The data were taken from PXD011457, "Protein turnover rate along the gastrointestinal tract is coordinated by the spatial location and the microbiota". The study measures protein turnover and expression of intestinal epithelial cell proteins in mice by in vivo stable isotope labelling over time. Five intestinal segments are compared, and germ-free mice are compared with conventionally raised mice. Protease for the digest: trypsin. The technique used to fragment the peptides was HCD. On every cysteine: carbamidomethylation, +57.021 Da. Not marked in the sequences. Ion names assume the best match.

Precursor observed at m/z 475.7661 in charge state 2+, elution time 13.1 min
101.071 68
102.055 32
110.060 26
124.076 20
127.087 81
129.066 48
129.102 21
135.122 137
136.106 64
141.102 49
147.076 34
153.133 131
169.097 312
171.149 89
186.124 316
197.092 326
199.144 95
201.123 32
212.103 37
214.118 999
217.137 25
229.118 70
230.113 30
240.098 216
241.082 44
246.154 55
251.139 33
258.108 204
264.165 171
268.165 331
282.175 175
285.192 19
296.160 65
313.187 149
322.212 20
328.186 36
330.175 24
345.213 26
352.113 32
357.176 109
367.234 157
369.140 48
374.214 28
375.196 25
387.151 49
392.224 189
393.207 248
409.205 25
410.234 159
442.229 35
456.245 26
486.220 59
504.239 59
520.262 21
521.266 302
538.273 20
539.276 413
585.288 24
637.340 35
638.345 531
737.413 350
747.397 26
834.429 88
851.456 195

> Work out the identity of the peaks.
- y1 +K[Label:13C(6)], 153.133
- y2 +E, 282.175
- y3 +Q, 410.234
- y4 +E, 539.276
- y5 +V, 638.345
- y6 +V, 737.413
- y7 +N, 851.456
- b2 +VN, 214.118
- b3 +V, 313.187
- y1-H2O, 135.122
- y1-NH3, 136.106
- y2-H2O, 264.165
- y3-H2O, 392.224
- y3-NH3, 393.207
- y4-H2O, 521.266
- y7-NH3, 834.429
- b2-NH3, 197.092
- b3-NH3, 296.160
- a2, 186.124
- a3, 285.192
- VV-CO internal, 171.149
- VV internal, 199.144
- VE-CO internal, 201.123
- VE internal, 229.118
- EQ-CO internal, 230.113
- EQ-H2O internal, 240.098
- EQ internal, 258.108
- VVE internal, 328.186
- VEQ internal, 357.176
- EQE-H2O internal, 369.140
- EQE internal, 387.151
- NVVE internal, 442.229
- VVEQ internal, 456.245
- VEQE internal, 486.220
- imm(Q), 101.071
- imm(E), 102.055

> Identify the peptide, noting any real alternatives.
VNVVEQEK[Label:13C(6)], probability 99%

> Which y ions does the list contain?
y1, y2, y3, y4, y5, y6 and y7.

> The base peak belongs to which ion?
At m/z 214.118: b2, corresponding to the first 2 residues (VN), charge 1+.

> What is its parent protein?
Alpha-enolase (Eno1, P17182), residues 82 to 89 (other genes whose proteins hold it: 1).